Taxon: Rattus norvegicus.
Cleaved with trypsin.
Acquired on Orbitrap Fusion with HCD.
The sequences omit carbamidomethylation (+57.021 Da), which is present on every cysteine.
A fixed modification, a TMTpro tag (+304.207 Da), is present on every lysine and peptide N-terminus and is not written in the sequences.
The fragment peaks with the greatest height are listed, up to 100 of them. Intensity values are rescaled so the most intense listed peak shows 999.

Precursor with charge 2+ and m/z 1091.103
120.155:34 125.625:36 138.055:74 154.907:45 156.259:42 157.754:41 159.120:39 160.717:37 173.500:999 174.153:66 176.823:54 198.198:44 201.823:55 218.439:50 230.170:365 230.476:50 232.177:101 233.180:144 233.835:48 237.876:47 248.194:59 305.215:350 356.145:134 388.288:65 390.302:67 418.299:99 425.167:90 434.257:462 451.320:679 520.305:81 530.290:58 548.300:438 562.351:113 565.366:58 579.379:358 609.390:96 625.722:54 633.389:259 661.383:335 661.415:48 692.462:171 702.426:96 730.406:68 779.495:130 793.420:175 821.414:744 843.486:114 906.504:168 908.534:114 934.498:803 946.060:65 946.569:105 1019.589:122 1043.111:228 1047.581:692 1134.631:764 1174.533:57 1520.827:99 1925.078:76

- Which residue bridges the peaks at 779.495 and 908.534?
  That is a gap of 129.039, so it matches glutamate (E) (residue mass 129.043).

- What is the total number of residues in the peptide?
  Length: 13 residues.

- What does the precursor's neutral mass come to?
  It is 2180.191 Da, since (m/z − 1.00728) × 2 gives that value.

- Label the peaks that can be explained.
  451.32: y1
579.38: y2
692.46: y3
779.50: y4
908.53: y5
1134.63: y7
1520.83: y10
434.26: b1
548.30: b2
661.38: b3
821.41: b4
934.50: b5
1047.58: b6
562.35: y2-NH3
530.29: b2-H2O
520.31: a2
633.39: a3
793.42: a4
906.50: a5
1019.59: a6
356.15: int PEE
305.22: whole tag

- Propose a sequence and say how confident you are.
  ENICLLPEESIQK (near certain)

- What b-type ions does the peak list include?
  b1, b2, b3, b4, b5 and b6.

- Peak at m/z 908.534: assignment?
  The annotation at m/z 908.534 is y5, which stands for the last 5 residues (ESIQK), charge 1+.

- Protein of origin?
  S-phase cyclin A-associated protein in the ER (Scaper, A0ABK0M1U7), residues 295 to 307.